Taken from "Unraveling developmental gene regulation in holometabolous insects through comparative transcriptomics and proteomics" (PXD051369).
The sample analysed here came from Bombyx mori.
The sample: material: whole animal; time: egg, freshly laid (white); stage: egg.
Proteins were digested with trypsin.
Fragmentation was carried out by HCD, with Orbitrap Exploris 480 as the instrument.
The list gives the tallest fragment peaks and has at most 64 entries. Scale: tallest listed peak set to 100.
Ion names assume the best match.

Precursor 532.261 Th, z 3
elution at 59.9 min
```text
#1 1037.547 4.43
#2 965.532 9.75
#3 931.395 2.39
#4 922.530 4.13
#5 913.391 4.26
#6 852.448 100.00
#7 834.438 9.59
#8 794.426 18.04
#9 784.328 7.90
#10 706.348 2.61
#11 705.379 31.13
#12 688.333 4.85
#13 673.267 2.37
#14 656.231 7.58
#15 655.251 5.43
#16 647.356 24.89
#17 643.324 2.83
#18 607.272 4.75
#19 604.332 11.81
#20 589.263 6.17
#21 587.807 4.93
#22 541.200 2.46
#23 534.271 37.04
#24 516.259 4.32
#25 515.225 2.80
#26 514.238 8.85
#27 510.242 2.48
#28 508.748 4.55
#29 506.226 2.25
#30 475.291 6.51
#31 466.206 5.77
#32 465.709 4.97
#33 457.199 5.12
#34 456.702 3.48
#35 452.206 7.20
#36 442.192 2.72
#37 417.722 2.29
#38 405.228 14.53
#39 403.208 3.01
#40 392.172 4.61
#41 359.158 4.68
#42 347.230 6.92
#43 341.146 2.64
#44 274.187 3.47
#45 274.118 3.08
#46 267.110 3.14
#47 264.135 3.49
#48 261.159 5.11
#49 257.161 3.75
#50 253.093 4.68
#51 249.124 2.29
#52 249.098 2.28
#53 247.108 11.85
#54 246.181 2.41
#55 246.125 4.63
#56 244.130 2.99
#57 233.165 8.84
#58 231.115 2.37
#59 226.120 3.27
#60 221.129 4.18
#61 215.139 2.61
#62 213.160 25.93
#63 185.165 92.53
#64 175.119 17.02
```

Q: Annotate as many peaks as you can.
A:
m/z 534.271: y_4
m/z 647.356: y_5
m/z 794.426: y_6
m/z 175.119: y_1
m/z 405.228: y_3
m/z 784.328: b_6-NH3
m/z 656.231: b_5-NH3
m/z 466.206: b_7-NH3++
m/z 655.251: b_5-H2O
m/z 465.709: b_7-H2O++
m/z 587.807: y_9++
m/z 392.172: b_6-H2O++
m/z 1037.547: y_8
m/z 516.259: y_4-H2O
m/z 257.161: y_2-NH3
m/z 264.135: a_2
m/z 274.187: y_2
m/z 274.118: b_2-H2O
m/z 643.324: y_10-H2O++
m/z 541.200: b_4-NH3
m/z 931.395: b_7-NH3

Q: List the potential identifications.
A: QYEHDKFIEMVR (99%)
Likely co-fragmented peptide: VIFTEQTVK, charge 2, m/z 532.80; its peaks: b_2 213.160, y_2 246.181, y_3 347.230, y_4 475.291, y_5 604.332, y_6 705.379, y_7 852.448, y_8 965.532